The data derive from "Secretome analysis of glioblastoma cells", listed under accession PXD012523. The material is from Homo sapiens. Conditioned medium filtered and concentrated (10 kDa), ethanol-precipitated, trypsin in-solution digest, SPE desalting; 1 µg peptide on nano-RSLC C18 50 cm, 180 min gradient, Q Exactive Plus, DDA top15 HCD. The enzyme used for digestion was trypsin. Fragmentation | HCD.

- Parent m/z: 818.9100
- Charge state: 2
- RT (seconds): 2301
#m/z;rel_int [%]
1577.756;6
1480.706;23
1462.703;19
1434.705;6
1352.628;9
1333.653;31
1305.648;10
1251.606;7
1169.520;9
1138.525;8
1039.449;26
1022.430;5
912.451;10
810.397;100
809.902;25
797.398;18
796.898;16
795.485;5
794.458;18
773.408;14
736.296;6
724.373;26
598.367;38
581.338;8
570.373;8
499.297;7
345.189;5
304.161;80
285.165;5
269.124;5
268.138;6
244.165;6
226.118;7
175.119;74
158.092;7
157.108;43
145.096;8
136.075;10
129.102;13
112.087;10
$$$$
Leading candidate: RQTIVPVC[Carbamidomethyl]SYEER
Probability correct: 0.99
Mass error: +1.0 ppm; Matched intensity: 75%; Bond coverage: 7 of 12; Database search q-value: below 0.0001; Protein: GDNF family receptor alpha-1 (GFRA1, P56159); Location: 226-238; Measured neutral mass: 1635.805 Da; Residues whose order the peaks leave open: P6-E11
Labelled peaks: 175.119 (y1 +R); 304.161 (y2 +E); 1039.449 (y8); 1138.525 (y9 +V); 1251.606 (y10 +I); 1480.706 (y12 +QT); 285.165 (b2 +RQ); 499.297 (b4 +TI); 598.367 (b5 +V); 1333.653 (b11); 1462.703 (b12 +E); 157.108 (y1-18); 158.092 (y1-17); 1022.430 (y8-17); 268.138 (b2-17); 581.338 (b5-17); 570.373 (a5); 1434.705 (a12); 809.902 (parent-18^2); 810.397 (parent-17^2); 736.296 (PVC[Carbamidomethyl]SYE internal); 112.087 (imm R-17); 136.075 (imm Y)